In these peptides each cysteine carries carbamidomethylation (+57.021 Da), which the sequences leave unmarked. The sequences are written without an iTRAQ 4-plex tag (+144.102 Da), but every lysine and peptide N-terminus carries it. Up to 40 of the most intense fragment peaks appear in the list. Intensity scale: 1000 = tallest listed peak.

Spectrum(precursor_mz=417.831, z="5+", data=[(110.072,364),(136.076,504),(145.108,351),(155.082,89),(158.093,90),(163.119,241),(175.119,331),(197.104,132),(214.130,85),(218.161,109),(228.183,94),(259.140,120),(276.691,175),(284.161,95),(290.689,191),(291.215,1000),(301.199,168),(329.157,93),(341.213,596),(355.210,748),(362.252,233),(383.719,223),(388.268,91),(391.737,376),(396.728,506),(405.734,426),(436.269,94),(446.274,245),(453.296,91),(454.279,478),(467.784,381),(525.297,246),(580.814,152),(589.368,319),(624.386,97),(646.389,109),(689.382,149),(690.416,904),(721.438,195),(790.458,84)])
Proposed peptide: YKETPEN[Deamidated]GRPGIYK 99%
PTMs: deamidation on N7
Elemental formula: C86[13C]9H149N22[15N]3O27
Source protein: Flavin-containing monooxygenase (Gm4846, B2RWH8)
Location: 44-57
Species: Mus musculus
Precursor neutral mass: 2084.119 Da
Peak labels: 291.215 -> y1, 355.210 -> b3++, 396.728 -> b4-H2O++, 136.076 -> immonium Y, 454.279 -> y2, 405.734 -> b4++, 467.784 -> y7++, 145.108 -> intact tag, 525.297 -> y8++, 721.438 -> y5, 290.689 -> b2++, 580.814 -> y9-H2O++, 624.386 -> y4, 436.269 -> y2-H2O, 329.157 -> N[Deamidated]GR internal, 155.082 -> PG internal, 214.130 -> GR internal

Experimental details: Sample source (organism): Mus musculus. Sample details: material: sperm; itraq mix: Cmtm4 knockout and wild type. Protease used: trypsin. Instrument = Q Exactive.